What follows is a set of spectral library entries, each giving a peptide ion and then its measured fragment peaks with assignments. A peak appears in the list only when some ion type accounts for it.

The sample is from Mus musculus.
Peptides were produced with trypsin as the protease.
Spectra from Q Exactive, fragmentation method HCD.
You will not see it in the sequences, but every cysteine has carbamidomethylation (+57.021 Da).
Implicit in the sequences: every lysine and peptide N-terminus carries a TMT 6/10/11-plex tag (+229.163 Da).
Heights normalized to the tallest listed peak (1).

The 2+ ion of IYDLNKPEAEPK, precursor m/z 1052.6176
1632.912  0.06 "b10 13C",
1631.908  0.06 "b10",
1502.863  0.02 "b9",
1483.889  0.02 "y9",
1432.826  0.03 "b8 13C",
1431.822  0.02 "b8",
1370.807  0.01 "y8",
1256.758  0.03 "y7",
1206.735  0.09 "b6 13C",
1205.731  0.08 "b6",
1178.742  0.04 "a6 13C",
1177.735  0.04 "a6",
1044.611  0.06 "prec-NH3^2+ 13C",
1044.111  0.04 "prec-NH3^2+",
1043.618  0.01 "prec-H2O^2+",
899.503  0.23 "y6",
881.490  0.03 "y11^2+",
848.471  0.07 "b5",
816.956  0.04 "b10^2+ 13C",
816.455  0.02 "b10^2+",
802.455  0.03 "y5",
784.441  0.02 "y5-H2O",
751.936  0.01 "b9^2+",
742.447  0.09 "y9^2+",
734.431  0.04 "b4",
716.417  0.05 "b8^2+",
685.905  0.01 "y8^2+",
673.407  0.10 "y4",
628.885  0.01 "y7^2+",
621.345  0.38 "b3",
602.370  0.05 "y3",
584.361  0.08 "y3-H2O",
506.318  0.06 "b2",
473.329  0.94 "y2",
455.319  0.03 "y2-H2O",
376.276  0.14 "y1",
343.254  0.21 "b1",
315.259  0.15 "a1",
230.170  1.00 "whole tag"
Estimated probability: 0.99

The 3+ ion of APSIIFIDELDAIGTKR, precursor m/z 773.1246
1346.753  0.05 "y10",
1231.723  0.03 "y9",
1102.679  0.03 "y8",
1086.641  0.05 "b8",
1009.082  0.04 "y16^2+",
989.594  0.06 "y7",
971.616  0.03 "b7",
874.568  0.17 "y6",
858.530  0.14 "b6",
857.541  0.03 "y6-NH3",
830.537  0.03 "a6",
803.955  0.03 "y12^2+",
803.531  0.04 "y5",
711.460  0.29 "b5",
690.447  0.10 "y4",
673.419  0.08 "y4-NH3",
616.363  0.11 "y9^2+",
598.376  0.30 "b4",
580.366  0.03 "b4-H2O",
570.381  0.10 "a4",
558.328  0.03 "internal-PSIIF",
551.843  0.06 "y8^2+",
485.292  0.11 "b3",
457.298  0.03 "a3",
437.787  0.49 "y6^2+",
411.260  0.06 "internal-PSII",
376.187  0.05 "internal-FID",
358.161  0.04 "internal-IDE",
345.728  0.04 "y4^2+",
301.207  0.47 "b1",
298.176  0.15 "internal-PSI",
280.166  0.15 "internal-PSI-H2O",
273.212  0.39 "a1",
261.160  0.06 "internal-IF",
245.077  0.06 "internal-DE",
243.134  0.04 "internal-EL",
233.165  0.08 "internal-IF-CO",
230.170  1.00 "whole tag",
229.119  0.05 "internal-ID",
215.139  0.04 "internal-EL-CO",
201.123  0.03 "internal-SI",
185.092  0.12 "internal-PS",
175.119  0.50 "y1",
167.082  0.10 "internal-PS-H2O",
158.093  0.07 "y1-NH3",
157.108  0.03 "y1-H2O",
157.097  0.04 "internal-PS-CO",
120.081  0.29 "immonium F",
112.087  0.07 "immonium R-NH3"
Estimated probability: 0.99

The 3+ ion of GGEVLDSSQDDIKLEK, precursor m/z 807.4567
1445.702  0.02 "b12",
1332.612  0.16 "b11",
1217.586  0.09 "b10",
1203.779  0.03 "y6",
1088.744  0.03 "y5",
1023.047  0.04 "b15^2+",
975.661  0.08 "y4",
974.497  0.02 "b8",
958.524  0.04 "b14^2+",
956.493  0.02 "b8-H2O",
925.022  0.04 "y12^2+",
901.981  0.10 "b13^2+",
887.469  0.05 "b7",
868.479  0.03 "y11^2+",
859.475  0.03 "y11-H2O^2+",
810.964  0.17 "y10^2+",
801.958  0.02 "y10-H2O^2+",
801.785  0.06 "prec-NH3^3+",
800.435  0.55 "b6",
723.933  0.02 "y8^2+",
713.477  0.03 "internal-IKLE",
685.409  0.19 "b5",
659.899  0.04 "y7^2+",
657.415  0.03 "a5",
618.403  0.23 "y3",
602.389  0.30 "y6^2+",
593.878  0.02 "y6-NH3^2+",
593.384  0.02 "y6-H2O^2+",
586.376  0.03 "internal-DIK",
572.325  0.31 "b4",
544.876  0.71 "y5^2+",
544.330  0.07 "a4",
505.319  0.19 "y2",
488.335  0.12 "y4^2+",
487.308  0.04 "y2-H2O",
473.256  0.46 "b3",
471.350  0.03 "internal-IK",
445.262  0.13 "a3",
376.276  0.40 "y1",
344.214  0.07 "b2",
316.219  0.03 "a2",
287.192  0.07 "b1",
259.197  0.03 "a1",
244.093  0.03 "internal-QD",
230.170  1.00 "whole tag",
229.118  0.03 "internal-EV",
187.072  0.02 "internal-GE"
Estimated probability: 0.99